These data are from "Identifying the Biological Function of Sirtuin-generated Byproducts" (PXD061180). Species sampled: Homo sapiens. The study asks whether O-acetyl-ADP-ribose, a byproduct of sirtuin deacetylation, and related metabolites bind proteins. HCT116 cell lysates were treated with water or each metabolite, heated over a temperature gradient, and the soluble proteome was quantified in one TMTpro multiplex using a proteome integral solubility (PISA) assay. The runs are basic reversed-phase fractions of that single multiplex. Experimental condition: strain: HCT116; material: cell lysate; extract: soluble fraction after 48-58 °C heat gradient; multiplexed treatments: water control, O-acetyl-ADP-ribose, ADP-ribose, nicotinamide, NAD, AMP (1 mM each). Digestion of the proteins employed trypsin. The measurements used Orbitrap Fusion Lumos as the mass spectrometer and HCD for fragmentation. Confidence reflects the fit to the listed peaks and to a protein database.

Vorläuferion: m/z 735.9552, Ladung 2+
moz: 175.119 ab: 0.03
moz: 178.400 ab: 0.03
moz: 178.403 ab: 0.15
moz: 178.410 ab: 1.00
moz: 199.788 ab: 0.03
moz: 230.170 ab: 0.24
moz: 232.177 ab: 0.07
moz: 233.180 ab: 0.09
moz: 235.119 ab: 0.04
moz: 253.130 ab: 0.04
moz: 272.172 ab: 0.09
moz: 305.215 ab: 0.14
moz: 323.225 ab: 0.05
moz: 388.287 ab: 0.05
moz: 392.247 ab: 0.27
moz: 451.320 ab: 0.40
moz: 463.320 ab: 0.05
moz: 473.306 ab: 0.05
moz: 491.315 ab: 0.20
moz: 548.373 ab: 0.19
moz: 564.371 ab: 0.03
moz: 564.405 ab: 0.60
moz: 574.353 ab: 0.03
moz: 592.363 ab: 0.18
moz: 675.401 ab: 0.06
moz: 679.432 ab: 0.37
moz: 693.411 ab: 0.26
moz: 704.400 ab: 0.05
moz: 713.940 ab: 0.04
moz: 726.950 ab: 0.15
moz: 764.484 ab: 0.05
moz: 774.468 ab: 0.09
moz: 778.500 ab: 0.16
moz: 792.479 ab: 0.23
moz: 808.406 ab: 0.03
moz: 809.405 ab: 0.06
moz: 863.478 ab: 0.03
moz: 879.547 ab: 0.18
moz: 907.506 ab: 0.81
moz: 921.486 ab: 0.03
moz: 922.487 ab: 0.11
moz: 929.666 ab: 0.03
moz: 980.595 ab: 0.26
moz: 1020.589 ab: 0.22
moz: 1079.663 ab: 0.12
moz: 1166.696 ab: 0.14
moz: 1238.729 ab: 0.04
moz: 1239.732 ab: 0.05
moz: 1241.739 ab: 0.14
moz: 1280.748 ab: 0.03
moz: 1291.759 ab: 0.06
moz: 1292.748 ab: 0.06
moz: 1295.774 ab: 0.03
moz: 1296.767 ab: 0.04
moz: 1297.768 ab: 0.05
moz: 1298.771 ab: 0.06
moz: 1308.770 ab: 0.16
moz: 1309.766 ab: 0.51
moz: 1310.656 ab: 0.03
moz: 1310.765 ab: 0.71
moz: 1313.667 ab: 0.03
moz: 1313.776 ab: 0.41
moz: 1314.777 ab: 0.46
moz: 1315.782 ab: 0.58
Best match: [+304.2071]-SVTTVDLK[+304.2071], probability 99%
Elemental formula: C53[13C]14H117N11[15N]4O20 | Theoretical neutral mass: 1469.8950 Da | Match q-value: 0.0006 | Species: Homo sapiens | Neutral mass: 1469.896 Da | Termini: one end was not made by the enzyme | Order not fixed by the main ion series: none
Marked peaks:
305.215,whole tag
392.247,b1
451.320,y1
463.320,a2
473.306,b2-H2O
491.315,b2
564.371,a3
564.405,y2
574.353,b3-H2O
592.363,b3
675.401,b4-H2O
679.432,y3
693.411,b4
726.950,prec-H2O²⁺
764.484,a5
774.468,b5-H2O
778.500,y4
792.479,b5
879.547,y5
907.506,b6
980.595,y6
1020.589,b7
1079.663,y7